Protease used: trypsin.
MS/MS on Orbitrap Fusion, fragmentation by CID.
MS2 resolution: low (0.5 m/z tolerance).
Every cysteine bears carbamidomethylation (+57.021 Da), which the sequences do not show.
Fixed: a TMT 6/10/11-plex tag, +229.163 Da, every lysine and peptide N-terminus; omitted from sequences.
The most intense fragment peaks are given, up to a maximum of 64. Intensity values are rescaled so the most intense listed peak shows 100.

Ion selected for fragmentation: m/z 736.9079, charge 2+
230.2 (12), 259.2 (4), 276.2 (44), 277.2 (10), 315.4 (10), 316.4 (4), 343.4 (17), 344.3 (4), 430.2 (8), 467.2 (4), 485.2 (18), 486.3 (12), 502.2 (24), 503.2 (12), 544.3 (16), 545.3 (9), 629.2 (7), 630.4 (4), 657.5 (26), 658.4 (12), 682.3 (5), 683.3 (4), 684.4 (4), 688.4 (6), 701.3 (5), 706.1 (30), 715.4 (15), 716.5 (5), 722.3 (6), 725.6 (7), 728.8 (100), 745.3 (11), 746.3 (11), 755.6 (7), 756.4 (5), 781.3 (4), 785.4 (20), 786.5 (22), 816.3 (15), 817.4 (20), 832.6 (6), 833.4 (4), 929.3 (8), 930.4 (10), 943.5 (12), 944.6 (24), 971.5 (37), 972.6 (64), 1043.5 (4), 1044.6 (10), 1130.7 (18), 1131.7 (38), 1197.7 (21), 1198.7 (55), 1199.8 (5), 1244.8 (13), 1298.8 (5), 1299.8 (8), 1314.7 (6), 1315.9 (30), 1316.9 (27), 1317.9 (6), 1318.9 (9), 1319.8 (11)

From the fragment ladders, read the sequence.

The neutral mass is 1471.801 Da for the 2+ precursor at m/z 736.9079.

y ladder, read from the C-terminal end, beginning with water plus a proton (19.018):
y2 276.2: +257.2 = possibly A + W, or C(+57.02) + P, or E + Q, or R + T (order not shown)
y4 502.2: +226.0 = possibly E + P, or L/I + L/I (order not shown)
y5 688.4: +186.2 = W
y6 745.3: +56.9 = G
y7 816.3: +71.0 = A
y9 1043.5: +227.2 = possibly A + R, or L/I + N, or Q + V (order not shown)
y10 1130.7: +87.2 = S
Taking the last y ion from MH+ leaves 342.1 = L/I with the terminal +229.16

b fragments, read from the N-terminus, starting with one proton (1.007):
b1 343.4: +342.4 = L/I with the terminal +229.16
b2 430.2: +86.8 = S
b3 544.3: +114.1 = N
b4 657.5: +113.2 = L/I
b? 785.4: +127.9 = possibly Q, or A + G (order not shown)
b? 971.5: +186.1 = W
b? 1197.7: +226.2 = possibly E + P, or L/I + L/I (order not shown)
b? 1298.8: +101.1 = T
End of the b ladder to MH+ - H2O: 156.0 = R

Putting the steps together: LSNLAGW[226.2 Da]TR. This is not a full sequence. Each L may be isoleucine.

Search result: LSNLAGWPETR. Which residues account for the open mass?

PE accounts for the 226.2 gap (calc. 226.095).
The peptide's calculated mass is 1471.799 Da.

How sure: 99%
Peaks accounted for: 259.2 is y2-NH3, 276.2 is y2, 315.4 is a1, 343.4 is b1, 430.2 is b2, 485.2 is y4-NH3, 502.2 is y4, 544.3 is b3, 657.5 is b4, 658.4 is b4 13C, 688.4 is y5, 745.3 is y6, 785.4 is b6, 816.3 is y7, 971.5 is b7, 1043.5 is y9, 1130.7 is y10, 1197.7 is b9, 1298.8 is b10